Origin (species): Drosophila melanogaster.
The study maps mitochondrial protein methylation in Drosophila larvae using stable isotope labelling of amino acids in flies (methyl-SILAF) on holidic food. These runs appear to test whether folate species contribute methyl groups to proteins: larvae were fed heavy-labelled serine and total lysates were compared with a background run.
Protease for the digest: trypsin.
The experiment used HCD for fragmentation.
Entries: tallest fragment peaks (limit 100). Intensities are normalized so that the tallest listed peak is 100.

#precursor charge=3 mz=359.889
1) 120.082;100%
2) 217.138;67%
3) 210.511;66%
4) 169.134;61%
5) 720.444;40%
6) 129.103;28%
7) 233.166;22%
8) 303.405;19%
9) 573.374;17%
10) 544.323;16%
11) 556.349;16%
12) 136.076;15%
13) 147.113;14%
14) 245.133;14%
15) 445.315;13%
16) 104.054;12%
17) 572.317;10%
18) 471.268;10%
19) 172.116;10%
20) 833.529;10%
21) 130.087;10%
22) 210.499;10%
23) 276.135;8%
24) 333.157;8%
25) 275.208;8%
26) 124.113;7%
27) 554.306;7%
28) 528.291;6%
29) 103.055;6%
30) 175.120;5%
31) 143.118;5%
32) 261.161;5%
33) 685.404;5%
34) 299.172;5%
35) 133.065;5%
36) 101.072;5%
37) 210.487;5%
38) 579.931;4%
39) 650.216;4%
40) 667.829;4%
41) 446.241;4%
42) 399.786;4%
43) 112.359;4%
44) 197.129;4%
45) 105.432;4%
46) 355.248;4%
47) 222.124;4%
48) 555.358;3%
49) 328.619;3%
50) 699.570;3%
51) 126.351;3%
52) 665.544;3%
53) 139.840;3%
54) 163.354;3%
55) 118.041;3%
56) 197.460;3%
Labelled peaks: 147.113 = y1, 275.208 = y2, 445.315 = y4, 573.374 = y5, 720.444 = y6, 833.529 = y7, 245.133 = b2, 129.103 = y1-H2O, 130.087 = y1-NH3, 556.349 = y5-NH3, 217.138 = a2, 233.166 = LF-CO internal, 261.161 = LF internal, 276.135 = FQ internal, 299.172 = QGL internal, 333.157 = FQG internal, 446.241 = LFQG internal, 101.072 = imm. Q, 104.054 = imm. M, 120.082 = imm. F
Match: LMLFQGLKK 0.99
Monoisotopic mass: 1076.6416 Da; Share of listed intensity explained: 55%; Bonds covered: 6 of 8; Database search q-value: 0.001; Source protein: GH07821p (mRpS22, Q9VAY9); Location: 378-386; Protein's organism: Drosophila melanogaster